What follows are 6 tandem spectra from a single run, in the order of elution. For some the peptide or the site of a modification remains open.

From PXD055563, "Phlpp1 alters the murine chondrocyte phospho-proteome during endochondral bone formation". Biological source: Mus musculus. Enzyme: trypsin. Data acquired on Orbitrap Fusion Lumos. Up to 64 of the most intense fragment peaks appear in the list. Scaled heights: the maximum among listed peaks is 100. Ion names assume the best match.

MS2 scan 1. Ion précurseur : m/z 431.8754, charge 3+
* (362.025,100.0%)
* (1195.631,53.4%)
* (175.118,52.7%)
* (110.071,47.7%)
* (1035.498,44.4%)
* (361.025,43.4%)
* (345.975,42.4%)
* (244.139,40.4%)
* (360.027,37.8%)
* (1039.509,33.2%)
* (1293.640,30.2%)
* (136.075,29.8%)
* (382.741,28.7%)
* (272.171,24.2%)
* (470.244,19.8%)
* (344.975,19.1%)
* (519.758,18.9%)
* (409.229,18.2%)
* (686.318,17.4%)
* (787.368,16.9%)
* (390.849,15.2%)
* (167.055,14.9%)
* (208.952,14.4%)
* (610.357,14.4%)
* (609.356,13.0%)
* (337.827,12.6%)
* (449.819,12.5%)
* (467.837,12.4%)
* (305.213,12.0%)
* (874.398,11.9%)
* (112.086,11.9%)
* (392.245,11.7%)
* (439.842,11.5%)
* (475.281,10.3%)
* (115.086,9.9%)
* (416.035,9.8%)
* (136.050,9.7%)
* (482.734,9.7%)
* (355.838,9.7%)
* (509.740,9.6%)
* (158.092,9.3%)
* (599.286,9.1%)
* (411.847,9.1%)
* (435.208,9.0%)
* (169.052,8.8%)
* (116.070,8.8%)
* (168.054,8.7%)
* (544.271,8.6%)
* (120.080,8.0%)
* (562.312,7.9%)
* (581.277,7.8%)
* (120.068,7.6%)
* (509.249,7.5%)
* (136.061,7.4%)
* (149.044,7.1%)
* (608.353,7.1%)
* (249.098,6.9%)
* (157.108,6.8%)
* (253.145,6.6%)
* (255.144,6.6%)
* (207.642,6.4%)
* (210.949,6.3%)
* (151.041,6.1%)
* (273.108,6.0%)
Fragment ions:
* 175.118 = y1 +R
* 392.245 = b1 +[+304.2071]-S
* 157.108 = y1-H2O
* 158.092 = y1-NH3
* 244.139 = y2-H3PO4
* 475.281 = b2-H2O
* 562.312 = b3-H2O
* 112.086 = imm R-NH3
* 305.213 = cleaved tag
Suggested sequence: [+304.2071]-STSESRS[+79.9663]R
Estimated probability: 65%
Also possible: [+304.2071]-STSES[+79.9663]RSR, 10%; [+304.2071]-ST[+79.9663]SESRSR, 5%; [+304.2071]-STS[+79.9663]ESRSR, 5%

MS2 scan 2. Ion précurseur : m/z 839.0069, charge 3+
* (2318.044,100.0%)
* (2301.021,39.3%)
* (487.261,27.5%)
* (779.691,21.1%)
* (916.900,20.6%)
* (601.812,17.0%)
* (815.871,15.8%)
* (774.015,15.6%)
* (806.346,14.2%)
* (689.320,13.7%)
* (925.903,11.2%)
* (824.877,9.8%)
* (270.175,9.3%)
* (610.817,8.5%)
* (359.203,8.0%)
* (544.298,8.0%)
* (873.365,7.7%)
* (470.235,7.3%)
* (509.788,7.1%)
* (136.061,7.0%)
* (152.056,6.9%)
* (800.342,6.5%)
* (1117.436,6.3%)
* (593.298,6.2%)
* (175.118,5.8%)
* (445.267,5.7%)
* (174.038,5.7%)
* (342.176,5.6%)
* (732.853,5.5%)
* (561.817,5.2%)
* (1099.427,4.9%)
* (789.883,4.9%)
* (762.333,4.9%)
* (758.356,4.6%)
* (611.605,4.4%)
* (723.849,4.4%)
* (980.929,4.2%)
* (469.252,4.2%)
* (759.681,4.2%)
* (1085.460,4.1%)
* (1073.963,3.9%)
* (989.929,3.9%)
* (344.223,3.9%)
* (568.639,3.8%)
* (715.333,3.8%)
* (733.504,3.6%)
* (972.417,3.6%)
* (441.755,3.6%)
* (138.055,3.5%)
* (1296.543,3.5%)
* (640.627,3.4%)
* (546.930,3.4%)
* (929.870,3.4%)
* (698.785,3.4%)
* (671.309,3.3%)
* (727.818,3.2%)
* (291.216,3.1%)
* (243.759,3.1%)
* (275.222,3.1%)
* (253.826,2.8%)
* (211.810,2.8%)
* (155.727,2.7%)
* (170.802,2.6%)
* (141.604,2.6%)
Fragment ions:
* 175.118 = y1 +R
* 359.203 = y3 +PS
* 487.261 = y4 +Q
* 689.320 = y6 +SD
* 445.267 = b5++
* 509.788 = b6++ +E
* 342.176 = y3-NH3
* 469.252 = y4-H2O
* 470.235 = y4-NH3
* 671.309 = y6-H2O
* 873.365 = y8-H3PO4
* 1117.436 = y10-H3PO4
* 544.298 = b7-H3PO4++
* 601.812 = b8-H3PO4++
* 723.849 = b10-H3PO4++
* 806.346 = prec-H3PO4+++
Suggested sequence: [+304.2071]-RSGRQES[+79.9663]DEDS[+79.9663]DSDQPSR
Estimated probability: 80%
Also possible: [+304.2071]-RSGRQES[+79.9663]DEDSDS[+79.9663]DQPSR, 20%

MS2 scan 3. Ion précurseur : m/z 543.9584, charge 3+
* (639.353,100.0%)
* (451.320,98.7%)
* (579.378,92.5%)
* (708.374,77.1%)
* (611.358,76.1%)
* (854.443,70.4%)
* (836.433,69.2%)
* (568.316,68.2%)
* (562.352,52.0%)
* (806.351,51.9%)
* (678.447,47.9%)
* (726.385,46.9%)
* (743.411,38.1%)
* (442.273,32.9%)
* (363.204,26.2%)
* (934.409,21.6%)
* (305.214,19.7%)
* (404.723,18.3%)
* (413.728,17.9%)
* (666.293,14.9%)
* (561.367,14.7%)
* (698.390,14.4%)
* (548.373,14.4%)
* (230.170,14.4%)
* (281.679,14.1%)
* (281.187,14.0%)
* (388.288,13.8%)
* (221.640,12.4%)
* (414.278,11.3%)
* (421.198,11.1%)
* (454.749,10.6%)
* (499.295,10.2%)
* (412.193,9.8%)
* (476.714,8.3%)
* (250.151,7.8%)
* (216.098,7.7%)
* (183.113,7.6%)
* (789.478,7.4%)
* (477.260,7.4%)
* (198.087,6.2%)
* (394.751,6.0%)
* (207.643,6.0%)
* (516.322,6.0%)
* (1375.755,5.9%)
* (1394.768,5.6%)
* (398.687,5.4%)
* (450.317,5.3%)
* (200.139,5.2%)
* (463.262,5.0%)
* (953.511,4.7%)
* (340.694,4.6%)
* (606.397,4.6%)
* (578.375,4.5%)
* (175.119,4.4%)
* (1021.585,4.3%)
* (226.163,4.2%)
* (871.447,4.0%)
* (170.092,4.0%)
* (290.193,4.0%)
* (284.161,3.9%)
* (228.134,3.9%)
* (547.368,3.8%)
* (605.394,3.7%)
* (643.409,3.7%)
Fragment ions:
* 451.320 = y1 +K[+304.2071]
* 226.163 = y1++
* 579.378 = y2 +Q
* 290.193 = y2++
* 678.447 = y3 +V
* 442.273 = b1 +[+304.2071]-H
* 221.640 = b1++
* 499.295 = b2 +G
* 250.151 = b2++
* 666.293 = b3 +S[+79.9663]
* 476.714 = b6++ +ASQ
* 561.367 = y2-H2O
* 562.352 = y2-NH3
* 281.679 = y2-NH3++
* 789.478 = y4-NH3
* 568.316 = b3-H3PO4
* 639.353 = b4-H3PO4
* 726.385 = b5-H3PO4
* 806.351 = b5-H2O
* 854.443 = b6-H3PO4
* 934.409 = b6-H2O
* 953.511 = b7-H3PO4
* 477.260 = b7-H3PO4++
* 414.278 = a1
* 198.087 = internal SQ-H2O
* 200.139 = internal QV-CO
* 216.098 = internal SQ
* 228.134 = internal QV
* 305.214 = cleaved tag
Suggested sequence: [+304.2071]-HGS[+79.9663]ASQVQK[+304.2071]
Estimated probability: 98%
Also possible: n/a

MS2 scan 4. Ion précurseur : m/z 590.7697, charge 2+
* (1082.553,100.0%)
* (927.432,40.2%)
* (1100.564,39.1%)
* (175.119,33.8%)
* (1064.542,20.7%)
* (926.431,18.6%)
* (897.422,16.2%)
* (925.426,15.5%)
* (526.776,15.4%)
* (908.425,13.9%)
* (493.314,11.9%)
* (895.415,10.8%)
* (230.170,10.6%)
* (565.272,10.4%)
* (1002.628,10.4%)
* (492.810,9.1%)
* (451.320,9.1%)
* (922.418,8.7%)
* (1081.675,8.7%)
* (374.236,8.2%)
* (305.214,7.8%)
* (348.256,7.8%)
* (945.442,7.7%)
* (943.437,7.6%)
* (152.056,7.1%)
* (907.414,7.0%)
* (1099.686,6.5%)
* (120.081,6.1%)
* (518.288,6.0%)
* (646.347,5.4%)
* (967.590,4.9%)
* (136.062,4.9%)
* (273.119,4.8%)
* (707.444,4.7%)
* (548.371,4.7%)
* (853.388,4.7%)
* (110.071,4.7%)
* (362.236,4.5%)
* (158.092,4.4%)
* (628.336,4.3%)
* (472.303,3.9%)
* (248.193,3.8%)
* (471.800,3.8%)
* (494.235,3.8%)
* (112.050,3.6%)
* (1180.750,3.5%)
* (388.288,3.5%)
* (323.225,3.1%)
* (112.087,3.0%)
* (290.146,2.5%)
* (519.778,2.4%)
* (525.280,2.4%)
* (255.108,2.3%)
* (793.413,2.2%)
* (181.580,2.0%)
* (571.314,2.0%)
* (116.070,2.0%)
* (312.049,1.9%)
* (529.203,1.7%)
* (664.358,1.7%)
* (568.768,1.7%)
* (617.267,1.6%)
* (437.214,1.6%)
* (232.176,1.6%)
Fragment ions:
* 175.119 = y1 +R
* 290.146 = y2 +D
* 437.214 = y3 +F
* 494.235 = y4 +G
* 565.272 = y5 +A
* 362.236 = b1 +[+304.2071]-G
* 158.092 = y1-NH3
* 273.119 = y2-NH3
* 518.288 = b3-H3PO4
* 646.347 = b5-H3PO4
* 793.413 = b6-H3PO4
* 112.087 = imm R-NH3
* 120.081 = imm F
* 305.214 = cleaved tag
Suggested sequence: [+304.2071]-GSS[+79.9663]AGFDR
Estimated probability: 55%
Also possible: [+304.2071]-GS[+79.9663]SAGFDR, 30%

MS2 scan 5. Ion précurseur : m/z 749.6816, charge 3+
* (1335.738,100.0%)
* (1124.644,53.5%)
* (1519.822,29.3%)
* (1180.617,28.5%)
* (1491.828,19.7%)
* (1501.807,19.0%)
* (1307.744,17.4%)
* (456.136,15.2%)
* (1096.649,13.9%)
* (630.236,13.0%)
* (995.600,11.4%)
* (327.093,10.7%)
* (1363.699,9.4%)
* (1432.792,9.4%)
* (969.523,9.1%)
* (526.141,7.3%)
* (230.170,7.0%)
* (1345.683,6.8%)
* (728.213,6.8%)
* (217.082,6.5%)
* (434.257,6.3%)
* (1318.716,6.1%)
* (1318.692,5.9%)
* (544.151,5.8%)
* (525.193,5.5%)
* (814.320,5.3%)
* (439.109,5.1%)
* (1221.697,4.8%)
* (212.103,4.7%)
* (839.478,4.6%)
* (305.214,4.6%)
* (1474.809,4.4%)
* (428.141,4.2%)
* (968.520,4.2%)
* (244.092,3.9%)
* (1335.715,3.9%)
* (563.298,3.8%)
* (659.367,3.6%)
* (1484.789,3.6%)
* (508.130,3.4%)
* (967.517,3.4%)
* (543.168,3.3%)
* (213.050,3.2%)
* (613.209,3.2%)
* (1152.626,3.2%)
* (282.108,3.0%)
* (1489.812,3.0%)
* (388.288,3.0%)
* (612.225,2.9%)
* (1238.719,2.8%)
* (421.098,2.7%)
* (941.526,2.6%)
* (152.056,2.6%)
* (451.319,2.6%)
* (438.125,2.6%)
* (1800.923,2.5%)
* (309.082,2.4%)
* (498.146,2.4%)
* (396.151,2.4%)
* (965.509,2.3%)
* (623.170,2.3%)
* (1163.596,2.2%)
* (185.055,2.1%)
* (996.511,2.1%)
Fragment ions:
* 728.213 = y6
* 434.257 = b1 +[+304.2071]-E
* 563.298 = b2 +E
* 995.600 = b3 +K[+304.2071]
* 1124.644 = b4 +E
* 1221.697 = b5 +P
* 1335.738 = b6 +N
* 1432.792 = b7 +P
* 1519.822 = b8 +S
* 217.082 = y2-H3PO4
* 630.236 = y6-H3PO4
* 814.320 = y8-H3PO4
* 1318.716 = b6-NH3
* 659.367 = b6-H2O++
* 1501.807 = b8-H2O
* 1800.923 = b11-H2O
* 1096.649 = a4
* 1307.744 = a6
* 1491.828 = a8
* 212.103 = internal PN
* 244.092 = internal NE
* 305.214 = cleaved tag
Suggested sequence: [+304.2071]-EEK[+304.2071]EPNPSPSDNES[+79.9663]
Estimated probability: 65%
Also possible: [+304.2071]-EEK[+304.2071]EPNPSPS[+79.9663]DNES, 30%

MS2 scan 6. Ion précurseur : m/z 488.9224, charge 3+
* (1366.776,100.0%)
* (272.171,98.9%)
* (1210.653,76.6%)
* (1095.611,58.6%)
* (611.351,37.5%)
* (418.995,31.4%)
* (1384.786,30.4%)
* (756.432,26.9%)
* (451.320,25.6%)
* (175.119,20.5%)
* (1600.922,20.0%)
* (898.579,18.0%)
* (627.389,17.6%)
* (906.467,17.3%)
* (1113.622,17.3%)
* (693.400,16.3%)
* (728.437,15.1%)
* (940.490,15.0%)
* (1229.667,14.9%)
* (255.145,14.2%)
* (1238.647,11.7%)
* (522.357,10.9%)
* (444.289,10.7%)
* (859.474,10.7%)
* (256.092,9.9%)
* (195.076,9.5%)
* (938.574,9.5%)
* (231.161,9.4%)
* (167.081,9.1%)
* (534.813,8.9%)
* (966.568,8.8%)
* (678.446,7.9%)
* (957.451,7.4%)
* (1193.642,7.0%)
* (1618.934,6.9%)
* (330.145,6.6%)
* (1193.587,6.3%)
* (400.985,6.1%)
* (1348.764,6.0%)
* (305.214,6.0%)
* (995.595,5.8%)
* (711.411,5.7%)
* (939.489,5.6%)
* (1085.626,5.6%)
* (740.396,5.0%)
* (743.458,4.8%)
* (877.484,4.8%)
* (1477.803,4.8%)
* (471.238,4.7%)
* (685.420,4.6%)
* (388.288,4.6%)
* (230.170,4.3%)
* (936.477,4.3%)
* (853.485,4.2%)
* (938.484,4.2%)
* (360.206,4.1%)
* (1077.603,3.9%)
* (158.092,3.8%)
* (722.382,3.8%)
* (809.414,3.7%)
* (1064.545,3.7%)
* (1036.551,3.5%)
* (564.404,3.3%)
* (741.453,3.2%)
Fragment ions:
* 175.119 = y1 +R
* 272.171 = y2 +P
* 611.351 = y5 +PLE
* 740.396 = y6 +E
* 231.161 = b1++ +[+304.2071]-R
* 1064.545 = b6
* 1193.587 = b7 +E
* 158.092 = y1-NH3
* 255.145 = y2-NH3
* 722.382 = y6-H2O
* 809.414 = y7-H3PO4
* 906.467 = y8-H3PO4
* 627.389 = b3-H3PO4
* 756.432 = b4-H3PO4
* 853.485 = b5-H3PO4
* 966.568 = b6-H3PO4
* 1095.611 = b7-H3PO4
* 1036.551 = a6
* 305.214 = cleaved tag
Suggested sequence: [+304.2071]-RPS[+79.9663]EPLEPR
Estimated probability: 99%
Also possible: n/a